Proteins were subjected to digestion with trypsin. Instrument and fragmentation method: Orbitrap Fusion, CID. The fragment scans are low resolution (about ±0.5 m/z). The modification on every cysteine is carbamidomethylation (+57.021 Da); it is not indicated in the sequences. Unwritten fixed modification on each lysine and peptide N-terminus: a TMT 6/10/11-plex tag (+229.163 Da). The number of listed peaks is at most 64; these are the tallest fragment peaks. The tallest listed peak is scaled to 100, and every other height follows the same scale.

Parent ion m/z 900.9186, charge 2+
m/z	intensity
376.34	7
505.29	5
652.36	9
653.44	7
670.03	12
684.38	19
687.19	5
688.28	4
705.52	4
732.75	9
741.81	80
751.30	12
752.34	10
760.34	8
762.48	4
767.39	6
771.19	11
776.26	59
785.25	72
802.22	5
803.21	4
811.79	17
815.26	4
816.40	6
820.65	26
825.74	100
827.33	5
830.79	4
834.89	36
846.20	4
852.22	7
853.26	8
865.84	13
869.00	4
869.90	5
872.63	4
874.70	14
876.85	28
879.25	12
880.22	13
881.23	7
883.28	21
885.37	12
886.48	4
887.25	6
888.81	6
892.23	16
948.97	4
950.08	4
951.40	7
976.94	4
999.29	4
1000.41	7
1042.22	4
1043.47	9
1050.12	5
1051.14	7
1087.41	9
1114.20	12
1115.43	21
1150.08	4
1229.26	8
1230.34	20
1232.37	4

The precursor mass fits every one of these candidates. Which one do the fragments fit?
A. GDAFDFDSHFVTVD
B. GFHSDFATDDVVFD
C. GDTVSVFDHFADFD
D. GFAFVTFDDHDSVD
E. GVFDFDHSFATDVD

Option D. b and y ions that find a matching peak: 3 for A, 4 for B, 4 for C, 15 for D and 2 for E.

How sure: very high, 99%
Ion assignments: 687.19 -> y6; 802.22 -> y7; 505.29 -> b3; 652.36 -> b4; 751.30 -> b5; 741.81 -> b11²⁺; 785.25 -> b12²⁺; 834.89 -> b13²⁺; 892.23 -> precursor-H2O²⁺